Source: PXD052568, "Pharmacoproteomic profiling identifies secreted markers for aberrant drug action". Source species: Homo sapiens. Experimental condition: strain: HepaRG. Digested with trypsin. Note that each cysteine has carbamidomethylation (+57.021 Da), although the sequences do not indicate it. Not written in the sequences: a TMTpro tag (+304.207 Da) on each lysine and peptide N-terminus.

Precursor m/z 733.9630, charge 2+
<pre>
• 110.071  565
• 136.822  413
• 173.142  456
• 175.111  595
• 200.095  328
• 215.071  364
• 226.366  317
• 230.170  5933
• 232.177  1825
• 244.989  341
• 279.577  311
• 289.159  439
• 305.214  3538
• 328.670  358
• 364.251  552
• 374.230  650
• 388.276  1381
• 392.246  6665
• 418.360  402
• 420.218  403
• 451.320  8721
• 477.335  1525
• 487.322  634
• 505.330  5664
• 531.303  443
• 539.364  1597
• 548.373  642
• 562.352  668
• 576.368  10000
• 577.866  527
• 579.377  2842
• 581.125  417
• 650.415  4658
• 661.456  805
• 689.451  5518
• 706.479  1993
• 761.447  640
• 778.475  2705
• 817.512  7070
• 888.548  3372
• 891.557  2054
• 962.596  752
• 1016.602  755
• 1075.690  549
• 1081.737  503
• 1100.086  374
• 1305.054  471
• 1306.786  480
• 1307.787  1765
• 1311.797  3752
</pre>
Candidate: SLALQAQK
Estimated confidence: 0.99
Modified residues: only the fixed ones; Monoisotopic mass: 1465.9114 Da; Intensity explained: 71%; Bonds covered: 7 of 7; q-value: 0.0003; Neutral mass: 1465.911 Da; Stretches of unproven order: none
Explained peaks:
ion	m/z
intact tag	305.214
a1+	364.251
b1+	392.246
y1+	451.320
a2+	477.335
b2-H2O+	487.322
b2+	505.330
a3+	548.373
y2-NH3+	562.352
b3+	576.368
y2+	579.377
y3+	650.415
a4+	661.456
b4+	689.451
y4-NH3+	761.447
y4+	778.475
b5+	817.512
b6+	888.548
y5+	891.557
y6+	962.596
b7+	1016.602